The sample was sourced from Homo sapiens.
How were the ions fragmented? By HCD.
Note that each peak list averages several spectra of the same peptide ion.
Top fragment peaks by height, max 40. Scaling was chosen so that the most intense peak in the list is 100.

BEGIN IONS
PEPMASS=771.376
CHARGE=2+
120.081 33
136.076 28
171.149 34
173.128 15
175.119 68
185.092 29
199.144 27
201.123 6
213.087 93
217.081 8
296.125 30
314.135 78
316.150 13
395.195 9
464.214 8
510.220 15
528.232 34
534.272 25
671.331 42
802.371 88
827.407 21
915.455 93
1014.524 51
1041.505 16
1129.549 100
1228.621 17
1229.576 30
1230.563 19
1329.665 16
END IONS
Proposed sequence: PDTVDVIMHMLDR
P(correct): 0.99
PTMs: none; Chemical formula: C65H108N18O21S2; Monoisotopic mass: 1540.7378 Da; Intensity explained: 79%; Source protein: Filaggrin-2 (FLG2, Q5D862); Species: Homo sapiens
Marked peaks:
ion	m/z
y9+	1129.55
b2+	213.09
y7+	915.46
y6+	802.37
b3+	314.14
y1+	175.12
y8+	1014.52
y5+	671.33
b5+	528.23
b3-H2O+	296.13
a2+	185.09
y4+	534.27
y10+	1228.62
y11+	1329.67
internal TV-CO	173.13
b5-H2O+	510.22
internal DTV	316.15
b4-H2O+	395.20
internal DT	217.08
internal TV	201.12